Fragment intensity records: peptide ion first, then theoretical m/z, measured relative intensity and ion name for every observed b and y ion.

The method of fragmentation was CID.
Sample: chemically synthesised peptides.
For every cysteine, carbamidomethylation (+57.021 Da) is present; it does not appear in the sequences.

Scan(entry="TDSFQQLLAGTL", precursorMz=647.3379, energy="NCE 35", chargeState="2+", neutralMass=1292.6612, MZ=[933.468,1004.505,820.384,474.292,587.376,707.299,361.208,715.435,579.241,290.171,1061.526,451.182,843.493,1162.574,233.150,217.082,304.114,990.562,1077.594,1192.621], h=[100,64,55,54,39,32,28,28,24,19,13,9,8,6,4,3,3,2,1,1], annotation=["b8","b9","b7","y5","y6","b6","y4","y7","b5","y3","b10","b4","y8","b11","y2","b2","b3","y9","y10","y11"])

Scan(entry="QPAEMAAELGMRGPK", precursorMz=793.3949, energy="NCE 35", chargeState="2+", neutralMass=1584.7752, MZ=[729.366,720.342,758.434,645.321,645.350,958.514,680.839,588.329,699.313,671.816,580.799,1029.551,887.477,1439.677,1160.591,628.276,1129.502,643.305,1342.624,457.288,941.440,828.356,1457.724,301.187,244.166,1285.603,515.279,426.198,226.119,1360.671,444.242,998.461,1289.634,479.761,379.721], h=[100,83,64,62,62,48,41,36,28,28,24,23,22,21,16,15,12,12,10,10,10,10,10,9,9,8,7,7,7,5,4,4,4,4,3], annotation=["y14^2","b14^2","y7","y12^2","y6","y9","y13^2","y5","b7","b13^2","y11^2","y10","y8","b14","y11","b6","b11","b12^2","b13","y4","b9","b8","y14","y3","y2","b12","y10^2","b4","b2","y13","y8^2","b10","y12","y9^2","y7^2"])

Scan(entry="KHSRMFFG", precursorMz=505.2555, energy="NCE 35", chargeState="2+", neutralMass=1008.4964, MZ=[441.208,467.739,881.409,744.350,394.205,223.108,787.403,266.161,640.335,657.318,370.176,372.679,329.163,353.193,255.151,509.294,934.472,501.217], h=[100,25,23,13,6,3,2,2,1,1,1,1,1,1,1,1,1,1], annotation=["y7^2","b7^2","y7","y6","b6^2","y2","b6","b2","b5","y5","y3","y6^2","y5^2","b3","b4^2","b4","b7","y4"])

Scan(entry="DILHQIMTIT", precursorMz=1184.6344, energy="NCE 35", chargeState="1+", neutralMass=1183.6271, MZ=[1065.576,720.404,851.444,952.492,607.320,479.261,843.439,706.380,956.523,1069.607,578.322,465.238,342.202,334.197], h=[100,40,38,36,23,5,5,5,2,1,1,1,1,1], annotation=["b9","b6","b7","b8","b5","b4","y7","y6","y8","y9","y5","y4","b3","y3"])

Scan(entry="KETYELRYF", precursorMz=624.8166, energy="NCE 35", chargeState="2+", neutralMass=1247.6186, MZ=[991.488,1120.531,598.335,890.441,727.377,542.277,485.251,460.745,258.145,651.298,920.484,329.150,764.383,359.193,522.256,1083.547,364.192,496.248,445.724,261.632,326.153], h=[100,76,55,33,29,23,17,11,11,10,8,7,4,4,3,1,1,1,1,1,1], annotation=["y7","y8","y4","y6","y5","b8^2","y3","b7^2","b2","b5","b7","y2","b6","b3","b4","b8","y5^2","y7^2","y6^2","b4^2","b5^2"])

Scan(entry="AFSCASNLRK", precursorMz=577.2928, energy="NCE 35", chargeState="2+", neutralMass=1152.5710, MZ=[468.240,935.473,688.410,617.373,541.774,848.441,424.724,1007.473,530.341,416.298,219.113,537.213,504.240,303.214,306.145,466.175,851.372,738.288,344.709,624.245,309.190], h=[100,40,33,31,22,20,18,14,10,8,8,6,6,5,5,3,2,2,1,1,1], annotation=["y8^2","y8","y6","y5","y9^2","y7","y7^2","b9","y4","y3","b2","b5","b9^2","y2","b3","b4","b8","b7","y6^2","b6","y5^2"])

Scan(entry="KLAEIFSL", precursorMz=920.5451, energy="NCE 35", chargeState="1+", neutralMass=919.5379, MZ=[702.419,789.451,555.350,442.266,792.450,679.366,366.202,608.329,313.223,479.286], h=[100,84,53,11,5,4,3,3,2,1], annotation=["b6","b7","b5","b4","y7","y6","y3","y5","b3","y4"])

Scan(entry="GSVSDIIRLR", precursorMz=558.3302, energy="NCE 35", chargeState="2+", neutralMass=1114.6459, MZ=[335.740,941.541,828.457,175.119,288.203,436.769,486.303,393.253,670.472,872.531,444.304,529.819,785.499,331.161,446.188,244.129,672.356,414.732,971.600], h=[100,15,11,10,10,10,9,8,7,5,5,4,3,2,2,1,1,1,1], annotation=["y5^2","b9","b8","y1","y2","y7^2","y8^2","y6^2","y5","y7","y3","y9^2","y6","b4","b5","b3","b7","b8^2","y8"])

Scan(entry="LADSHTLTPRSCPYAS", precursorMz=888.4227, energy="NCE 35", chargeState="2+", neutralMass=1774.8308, MZ=[937.420,1038.467,835.901,800.383,738.378,738.849,1151.551,839.426,1252.599,625.294,840.367,695.333,796.362,437.203,1339.642,524.246,831.881,670.325,1092.580,684.266,597.234,1389.658,590.309,469.213,1179.612,576.279,340.150,936.479,1476.690,420.217,1436.695,387.187,1599.758,1591.717], h=[100,69,67,46,45,45,44,44,40,28,24,22,18,14,13,13,12,9,9,7,5,5,3,3,2,2,2,2,1,1,1,1,1,1], annotation=["y8","y9","b15^2","b14^2","b7","y13^2","y10","b8","y11","b6","y7","y12^2","y14^2","y4","b12","b5","y15^2","b12^2","b10","y6","y5","y12","b11^2","y8^2","b11","y10^2","y3","b9","y13","b8^2","b13","b4","b14","y14"])

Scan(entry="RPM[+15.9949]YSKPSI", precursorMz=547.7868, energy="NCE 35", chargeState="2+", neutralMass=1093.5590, MZ=[779.387,316.187,438.723,482.239,651.292,219.134,564.260,254.161,938.465,444.282,876.440,469.736,531.314,963.472,401.197,841.412,421.210,694.377,390.197,266.160], h=[100,63,27,24,9,7,4,3,3,3,3,3,2,2,2,2,2,1,1,1], annotation=["b6","y3","b7^2","b8^2","b5","y2","b4","b2","y8","y4","b7","y8^2","y5","b8","b3","y7","y7^2","y6","b6^2","y5^2"])

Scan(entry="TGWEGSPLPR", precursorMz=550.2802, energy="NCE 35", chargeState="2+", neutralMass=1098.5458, MZ=[626.362,482.309,755.405,471.246,474.198,272.172,345.156,828.389,569.341,618.252,531.220,499.756,175.119,159.076,385.256,925.441,715.305,941.484,998.505,378.206], h=[100,90,65,56,50,49,34,28,28,24,15,11,8,7,6,5,5,3,2,1], annotation=["y6","y4","y7","y8^2","b4","y2","b3","b8","y5","b6","b5","y9^2","y1","b2","y3","b9","b7","y8","y9","y7^2"])

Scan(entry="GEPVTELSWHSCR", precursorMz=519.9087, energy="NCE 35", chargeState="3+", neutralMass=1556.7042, MZ=[686.327,588.267,187.071,637.801,537.743,416.680,473.222,383.193,484.240,568.772,726.367,373.164,280.124,284.124,422.182,692.304,559.241,613.283,813.399,211.594,612.288,175.119,999.478,335.150,168.078], h=[100,9,5,4,3,2,2,1,1,1,1,1,1,1,1,1,1,1,1,1,1,1,1,1,1], annotation=["y11^2","y9^2","b2","y10^2","y8^2","y6^2","y7^2","b4","b5","b10^2","b7","y5^2","y4^2","b3","y3","b12^2","y4","b6","b8","y3^2","b11^2","y1","b9","y2","y2^2"])

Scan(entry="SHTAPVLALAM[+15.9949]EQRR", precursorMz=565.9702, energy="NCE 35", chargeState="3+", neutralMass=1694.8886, MZ=[736.406,685.882,225.098,650.364,326.146,554.795,397.183,619.316,230.143,1237.625,706.388,890.509,552.303,460.243,804.936,459.279,683.345,175.119,297.156,777.425,353.698,961.547,494.236,389.216,368.182,199.095,481.277,990.515,1108.582,403.701,806.394], h=[100,55,23,14,5,4,2,1,1,1,1,1,1,1,1,1,1,1,1,1,1,1,1,1,1,1,1,1,1,1,1], annotation=["y13^2","y12^2","b2","y11^2","b3","b11^2","b4","b12^2","y3^2","b12","b7","b9","y9^2","y7^2","y14^2","y3","b13^2","y1","b6^2","b8","b7^2","b10","b5","b8^2","y5^2","b4^2","b10^2","y8","b11","y6^2","y6"])